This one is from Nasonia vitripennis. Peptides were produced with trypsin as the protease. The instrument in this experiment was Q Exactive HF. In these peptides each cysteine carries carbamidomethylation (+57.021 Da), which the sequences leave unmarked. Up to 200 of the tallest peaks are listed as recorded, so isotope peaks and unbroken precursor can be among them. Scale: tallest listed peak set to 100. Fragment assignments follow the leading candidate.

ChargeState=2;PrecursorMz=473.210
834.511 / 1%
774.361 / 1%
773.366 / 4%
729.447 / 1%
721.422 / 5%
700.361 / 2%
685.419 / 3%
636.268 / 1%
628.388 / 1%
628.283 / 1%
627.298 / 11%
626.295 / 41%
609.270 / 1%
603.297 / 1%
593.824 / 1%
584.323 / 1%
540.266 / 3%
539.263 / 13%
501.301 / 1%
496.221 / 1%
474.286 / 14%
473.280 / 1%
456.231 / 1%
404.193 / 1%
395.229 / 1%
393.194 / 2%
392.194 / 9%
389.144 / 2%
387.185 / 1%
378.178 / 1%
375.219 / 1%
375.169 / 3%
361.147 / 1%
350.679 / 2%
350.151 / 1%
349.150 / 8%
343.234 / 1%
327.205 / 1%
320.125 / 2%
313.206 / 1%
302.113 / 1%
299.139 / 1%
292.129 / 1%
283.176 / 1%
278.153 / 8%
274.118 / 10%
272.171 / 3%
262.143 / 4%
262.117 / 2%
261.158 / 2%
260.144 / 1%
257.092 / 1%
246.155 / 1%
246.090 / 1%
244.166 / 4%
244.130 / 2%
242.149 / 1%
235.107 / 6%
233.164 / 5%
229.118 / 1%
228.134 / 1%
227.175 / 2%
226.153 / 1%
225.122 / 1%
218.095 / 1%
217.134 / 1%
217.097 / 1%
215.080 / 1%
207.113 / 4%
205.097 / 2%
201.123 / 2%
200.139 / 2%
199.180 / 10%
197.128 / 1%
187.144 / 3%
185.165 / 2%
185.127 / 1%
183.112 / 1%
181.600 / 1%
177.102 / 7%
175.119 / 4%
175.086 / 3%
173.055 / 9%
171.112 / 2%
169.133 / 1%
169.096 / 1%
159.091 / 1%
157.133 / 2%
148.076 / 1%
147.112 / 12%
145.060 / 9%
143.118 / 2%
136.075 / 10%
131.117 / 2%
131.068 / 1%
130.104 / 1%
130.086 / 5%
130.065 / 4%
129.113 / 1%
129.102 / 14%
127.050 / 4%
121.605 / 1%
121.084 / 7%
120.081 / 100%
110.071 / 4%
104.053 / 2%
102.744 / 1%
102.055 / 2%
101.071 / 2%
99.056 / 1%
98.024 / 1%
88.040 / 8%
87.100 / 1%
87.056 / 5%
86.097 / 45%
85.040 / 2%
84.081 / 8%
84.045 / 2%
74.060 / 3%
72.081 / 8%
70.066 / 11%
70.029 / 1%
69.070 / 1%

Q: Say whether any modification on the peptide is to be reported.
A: No, nothing to report.

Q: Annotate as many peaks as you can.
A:
* 147.112 = y1+ +K
* 278.153 = y2+ +M
* 392.194 = y3+ +N
* 539.263 = y4+ +F
* 626.295 = y5+ +S
* 773.366 = y6+ +F
* 387.185 = y6++
* 173.055 = b2+ +DG
* 320.125 = b3+ +F
* 129.102 = y1-H2O+
* 130.086 = y1-NH3+
* 260.144 = y2-H2O+
* 375.169 = y3-NH3+
* 609.270 = y5-NH3+
* 378.178 = y6-H2O++
* 302.113 = b3-H2O+
* 389.144 = b4-H2O+
* 88.040 = a1+
* 145.060 = a2+
* 292.129 = a3+
* 177.102 = internal GF-CO
* 205.097 = internal GF
* 207.113 = internal FS-CO
* 217.097 = internal FS-H2O
* 218.095 = internal NM-CO
* 235.107 = internal FS
* 246.090 = internal NM
* 262.117 = internal FN
* 349.150 = internal SFN
* 496.221 = internal FSFN
* 84.081 = K-NH3 immonium
* 87.056 = N immonium
* 104.053 = M immonium
* 120.081 = F immonium
* 121.084 = F immonium 13C
* 350.151 = internal SFN 13C
* 393.194 = y3+ 13C
* 540.266 = y4+ 13C
* 627.298 = y5+ 13C

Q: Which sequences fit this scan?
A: DGFSFNMK
Est. probability: 0.99

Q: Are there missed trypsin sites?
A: Zero.